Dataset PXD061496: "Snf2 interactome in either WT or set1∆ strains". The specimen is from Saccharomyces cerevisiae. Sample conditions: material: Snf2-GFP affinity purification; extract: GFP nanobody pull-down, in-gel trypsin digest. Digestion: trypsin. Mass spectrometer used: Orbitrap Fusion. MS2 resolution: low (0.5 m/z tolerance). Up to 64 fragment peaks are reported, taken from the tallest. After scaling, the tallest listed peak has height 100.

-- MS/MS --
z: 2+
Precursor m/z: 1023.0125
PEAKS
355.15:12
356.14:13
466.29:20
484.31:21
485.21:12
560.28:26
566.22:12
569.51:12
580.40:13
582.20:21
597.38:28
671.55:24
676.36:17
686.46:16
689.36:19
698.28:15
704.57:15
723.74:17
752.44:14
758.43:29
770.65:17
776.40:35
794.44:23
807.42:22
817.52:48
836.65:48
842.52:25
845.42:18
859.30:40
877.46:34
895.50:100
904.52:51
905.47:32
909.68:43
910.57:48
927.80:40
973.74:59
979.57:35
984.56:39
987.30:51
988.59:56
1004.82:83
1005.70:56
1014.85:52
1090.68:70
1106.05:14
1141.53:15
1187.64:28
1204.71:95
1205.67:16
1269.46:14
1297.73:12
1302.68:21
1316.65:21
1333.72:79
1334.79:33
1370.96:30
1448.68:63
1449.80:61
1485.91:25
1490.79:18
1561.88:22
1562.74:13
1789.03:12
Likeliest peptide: ILEQIDENWSKED[Carbamidomethyl]LQK, probability 0.55; ILEQIDENWSKE[Carbamidomethyl]DLQK, probability 0.15
Observed mass: 2044.010 Da
Explained peaks (first sequence):
466.29  b4-18
484.31  b4
560.28  y4
569.51  a5
580.40  b5-17
597.38  b5
689.36  y5
817.52  y6
845.42  y13^2
904.52  y7
905.47  y7 M+1
1090.68  y8
1141.53  b9
1187.64  y9-17
1204.71  y9
1205.67  y9 M+1
1316.65  y10-17
1333.72  y10
1334.79  y10 M+1
1448.68  y11
1449.80  y11 M+1
1485.91  b12
1561.88  y12
1562.74  y12 M+1